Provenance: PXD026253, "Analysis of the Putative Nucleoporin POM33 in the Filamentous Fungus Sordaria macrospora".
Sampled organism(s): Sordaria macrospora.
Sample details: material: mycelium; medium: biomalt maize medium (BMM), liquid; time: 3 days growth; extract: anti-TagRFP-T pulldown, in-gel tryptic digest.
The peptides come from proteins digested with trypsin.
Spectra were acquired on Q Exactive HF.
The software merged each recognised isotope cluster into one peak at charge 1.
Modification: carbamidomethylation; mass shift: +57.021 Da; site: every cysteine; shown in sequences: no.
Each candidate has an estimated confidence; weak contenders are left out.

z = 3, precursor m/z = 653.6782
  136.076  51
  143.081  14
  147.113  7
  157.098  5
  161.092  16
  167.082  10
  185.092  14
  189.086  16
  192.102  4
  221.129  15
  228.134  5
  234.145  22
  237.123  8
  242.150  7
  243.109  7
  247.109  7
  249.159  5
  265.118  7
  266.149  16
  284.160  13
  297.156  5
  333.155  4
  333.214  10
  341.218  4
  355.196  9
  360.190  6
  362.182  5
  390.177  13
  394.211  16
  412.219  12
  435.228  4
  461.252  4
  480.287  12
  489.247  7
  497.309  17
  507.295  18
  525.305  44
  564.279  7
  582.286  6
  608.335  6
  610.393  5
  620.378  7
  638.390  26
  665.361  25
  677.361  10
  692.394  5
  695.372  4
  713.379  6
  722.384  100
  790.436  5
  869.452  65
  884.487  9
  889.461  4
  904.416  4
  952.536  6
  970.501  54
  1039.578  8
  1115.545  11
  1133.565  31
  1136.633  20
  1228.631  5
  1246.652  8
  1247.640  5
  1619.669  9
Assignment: STPSVAGIIYTFGGQFVSK
Reliability: very high
Other contenders: none in contention
Modifications: none
Molecular formula: C91H139N21O27
Calculated monoisotopic mass: 1958.0149 Da
Mass error: -1.1 ppm
Matched intensity: 72%
Bond coverage: 12 of 18
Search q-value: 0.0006
Source protein: ATP citrate synthase (acl1, A0A8S8ZNB4)
Neutral mass: 1958.013 Da
Stretches of unproven order: S1-T2, P3-I8
Identified fragments:
  136.076  51 imm. Y
  143.081  14 n/a
  147.113  7 y(1)
  157.098  5 int PS-CO
  161.092  16 a(2)
  167.082  10 int PS-H2O
  185.092  14 int PS
  189.086  16 b(2)
  192.102  4 n/a
  221.129  15 n/a
  228.134  5 int VAG
  234.145  22 y(2)
  237.123  8 int YT-CO
  242.150  7 int AGI
  243.109  7 int GGQ
  247.109  7 int YT-H2O
  249.159  5 n/a
  265.118  7 int YT
  266.149  16 int PSV-H2O
  284.160  13 int PSV
  297.156  5 n/a
  333.155  4 int GQF
  333.214  10 y(3)
  341.218  4 int VAGI
  355.196  9 int PSVA
  360.190  6 n/a
  362.182  5 n/a
  390.177  13 int FGGQ
  394.211  16 n/a
  412.219  12 int PSVAG
  435.228  4 y(8) 2+
  461.252  4 n/a
  480.287  12 y(4)
  489.247  7 n/a
  497.309  17 n/a
  507.295  18 n/a
  525.305  44 int PSVAGI
  564.279  7 n/a
  582.286  6 b(7)-H2O
  608.335  6 y(5)
  610.393  5 n/a
  620.378  7 n/a
  638.390  26 n/a
  665.361  25 y(6)
  677.361  10 n/a
  692.394  5 n/a
  695.372  4 b(8)-H2O
  713.379  6 b(8)
  722.384  100 y(7)
  790.436  5 n/a
  869.452  65 y(8)
  884.487  9 n/a
  889.461  4 n/a
  904.416  4 n/a
  952.536  6 n/a
  970.501  54 y(9)
  1039.578  8 n/a
  1115.545  11 y(10)-H2O
  1133.565  31 y(10)
  1136.633  20 n/a
  1228.631  5 y(11)-H2O
  1246.652  8 y(11)
  1247.640  5 n/a
  1619.669  9 n/a